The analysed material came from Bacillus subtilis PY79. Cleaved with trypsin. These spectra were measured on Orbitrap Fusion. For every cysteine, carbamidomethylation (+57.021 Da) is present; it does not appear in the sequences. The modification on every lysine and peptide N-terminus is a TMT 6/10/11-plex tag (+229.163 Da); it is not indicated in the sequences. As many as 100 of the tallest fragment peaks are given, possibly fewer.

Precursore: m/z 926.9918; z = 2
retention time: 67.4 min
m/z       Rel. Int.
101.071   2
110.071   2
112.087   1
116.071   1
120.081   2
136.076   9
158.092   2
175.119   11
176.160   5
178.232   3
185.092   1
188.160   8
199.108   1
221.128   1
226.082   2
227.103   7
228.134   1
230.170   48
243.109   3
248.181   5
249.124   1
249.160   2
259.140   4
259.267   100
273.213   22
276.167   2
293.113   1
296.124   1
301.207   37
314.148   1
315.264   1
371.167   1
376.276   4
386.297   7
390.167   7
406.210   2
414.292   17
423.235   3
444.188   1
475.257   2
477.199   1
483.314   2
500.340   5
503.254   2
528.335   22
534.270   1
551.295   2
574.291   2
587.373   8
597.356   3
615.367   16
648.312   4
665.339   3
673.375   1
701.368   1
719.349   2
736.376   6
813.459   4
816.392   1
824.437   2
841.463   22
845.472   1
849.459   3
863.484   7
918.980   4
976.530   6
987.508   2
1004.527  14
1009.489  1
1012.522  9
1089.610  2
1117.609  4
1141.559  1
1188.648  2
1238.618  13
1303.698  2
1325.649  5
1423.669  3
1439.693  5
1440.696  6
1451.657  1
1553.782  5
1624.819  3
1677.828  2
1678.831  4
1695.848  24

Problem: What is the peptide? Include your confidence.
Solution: ALNSPEYIANQFTR - 0.99

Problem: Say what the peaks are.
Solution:
230.170	cleaved tag
301.207	b1
528.335	b3
273.213	a1
841.463	b6
414.292	b2
615.367	b4
1004.527	b7
1238.618	y10
175.119	y1
136.076	immonium Y
1012.522	y8
587.373	a4
390.167	int(PEY)
386.297	a2
227.103	int(PE)
1440.696	y12 iso1
976.530	a7
736.376	y6
1325.649	y11
1439.693	y12
500.340	a3
1117.609	b8
648.312	y5-NH3
259.140	y2-NH3
849.459	y7
597.356	b4-H2O
243.109	int(NQ)
665.339	y5
423.235	y3
1188.648	b9
276.167	y2
158.092	y1-NH3
503.254	int(PEYI)
824.437	b6-NH3
987.508	b7-NH3
120.081	immonium F
406.210	y3-NH3
551.295	y4
574.291	int(PEYIA)
101.071	immonium Q
1089.610	a8
719.349	y6-NH3
199.108	int(PE-CO)
314.148	int(ANQ)
221.128	int(FT-CO)
1141.559	y9
477.199	int(SPEY)
534.270	y4-NH3
228.134	int(LN)
249.124	int(FT)
293.113	int(EY)
185.092	int(SP)
112.087	immonium R-NH3

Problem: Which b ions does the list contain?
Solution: b1, b2, b3, b4, b6, b7, b8 and b9.

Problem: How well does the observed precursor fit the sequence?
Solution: The calculated m/z is 926.9914, so the error is +0.5 ppm.

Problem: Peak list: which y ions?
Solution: y1, y2, y3, y4, y5, y6, y7, y8, y9, y10, y11 and y12.